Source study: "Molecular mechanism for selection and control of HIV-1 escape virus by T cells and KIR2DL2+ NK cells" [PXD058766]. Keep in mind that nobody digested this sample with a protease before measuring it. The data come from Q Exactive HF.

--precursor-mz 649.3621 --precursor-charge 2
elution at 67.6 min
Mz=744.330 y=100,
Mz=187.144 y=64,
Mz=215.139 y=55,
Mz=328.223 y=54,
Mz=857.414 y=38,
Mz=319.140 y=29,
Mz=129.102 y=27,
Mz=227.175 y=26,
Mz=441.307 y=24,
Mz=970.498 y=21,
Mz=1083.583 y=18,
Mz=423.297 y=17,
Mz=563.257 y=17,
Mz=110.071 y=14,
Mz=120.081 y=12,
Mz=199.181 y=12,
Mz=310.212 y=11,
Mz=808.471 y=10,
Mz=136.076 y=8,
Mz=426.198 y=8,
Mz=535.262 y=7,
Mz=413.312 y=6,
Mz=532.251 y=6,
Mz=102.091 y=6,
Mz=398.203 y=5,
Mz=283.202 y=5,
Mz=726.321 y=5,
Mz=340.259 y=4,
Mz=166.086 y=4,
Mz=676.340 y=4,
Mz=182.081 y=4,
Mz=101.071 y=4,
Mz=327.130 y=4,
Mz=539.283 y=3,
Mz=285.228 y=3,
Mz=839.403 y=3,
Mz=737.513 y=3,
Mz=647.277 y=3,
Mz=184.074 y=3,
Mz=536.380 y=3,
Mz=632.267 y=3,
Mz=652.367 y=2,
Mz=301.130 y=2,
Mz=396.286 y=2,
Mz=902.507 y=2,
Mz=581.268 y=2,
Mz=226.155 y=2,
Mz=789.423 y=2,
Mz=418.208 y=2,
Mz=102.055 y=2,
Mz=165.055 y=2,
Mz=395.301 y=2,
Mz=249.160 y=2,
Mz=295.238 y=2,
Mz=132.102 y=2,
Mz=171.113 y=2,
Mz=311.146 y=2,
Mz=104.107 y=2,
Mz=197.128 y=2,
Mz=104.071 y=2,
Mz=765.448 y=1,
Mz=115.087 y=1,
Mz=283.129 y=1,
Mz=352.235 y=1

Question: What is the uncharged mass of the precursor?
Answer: Computed: 1296.710 Da. Method: (m/z − 1.00728) × 2.

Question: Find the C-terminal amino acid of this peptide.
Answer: Tyrosine (Y)

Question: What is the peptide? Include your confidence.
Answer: {"TIILLPDNVHY": "99%"}

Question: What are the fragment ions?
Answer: 110.071 = immonium H | 136.076 = immonium Y | 182.081 = y1 | 187.144 = a2 | 197.128 = b2-H2O | 199.181 = int(II-CO) | 215.139 = b2 | 227.175 = int(II) | 301.130 = y2-H2O | 310.212 = b3-H2O | 319.140 = y2 | 327.130 = int(PDN) | 328.223 = b3 | 340.259 = int(IIL) | 413.312 = a4 | 418.208 = y3 | 423.297 = b4-H2O | 426.198 = int(PDNV) | 441.307 = b4 | 532.251 = y4 | 536.380 = b5-H2O | 563.257 = int(PDNVH) | 647.277 = y5 | 726.321 = y6-H2O | 744.330 = y6 | 839.403 = y7-H2O | 857.414 = y7 | 970.498 = y8 | 1083.583 = y9

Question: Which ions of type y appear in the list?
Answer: y1, y2, y3, y4, y5, y6, y7, y8 and y9.

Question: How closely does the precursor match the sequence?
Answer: m/z calculated: 649.3612. Resulting error: +1.4 ppm.